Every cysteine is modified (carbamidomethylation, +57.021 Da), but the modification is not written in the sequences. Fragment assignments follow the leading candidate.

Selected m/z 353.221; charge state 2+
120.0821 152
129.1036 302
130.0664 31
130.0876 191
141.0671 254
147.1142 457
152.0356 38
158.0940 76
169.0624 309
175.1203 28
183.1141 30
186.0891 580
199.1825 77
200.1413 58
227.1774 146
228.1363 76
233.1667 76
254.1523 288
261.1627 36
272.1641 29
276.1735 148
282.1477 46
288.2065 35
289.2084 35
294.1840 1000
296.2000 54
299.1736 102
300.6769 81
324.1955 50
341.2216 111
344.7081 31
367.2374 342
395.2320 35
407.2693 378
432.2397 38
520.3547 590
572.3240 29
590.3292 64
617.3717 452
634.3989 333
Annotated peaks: 147.1142 y1+; 294.1840 y2+; 407.2693 y3+; 520.3547 y4+; 634.3989 y5+; 186.0891 b2+; 299.1736 b3+; 129.1036 y1-H2O+; 130.0876 y1-NH3+; 276.1735 y2-H2O+; 617.3717 y5-NH3+; 169.0624 b2-NH3+; 282.1477 b3-NH3+; 395.2320 b4-NH3+; 158.0940 a2+; 344.7081 parent-NH3++; 199.1825 internal-II-CO; 200.1413 internal-NI-CO; 227.1774 internal-II; 228.1363 internal-NI; 233.1667 internal-IF-CO; 261.1627 internal-IF; 341.2216 internal-NII; 120.0821 imm. F
What it could be:
1) ANIIFK - 0.80
2) ANLLFK - 0.20
The I/L forms fit the peaks equally well.
Measured neutral mass: 704.427 Da

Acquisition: This one is from Homo sapiens. Peptides were generated by digestion with trypsin. Fragmentation technique: HCD.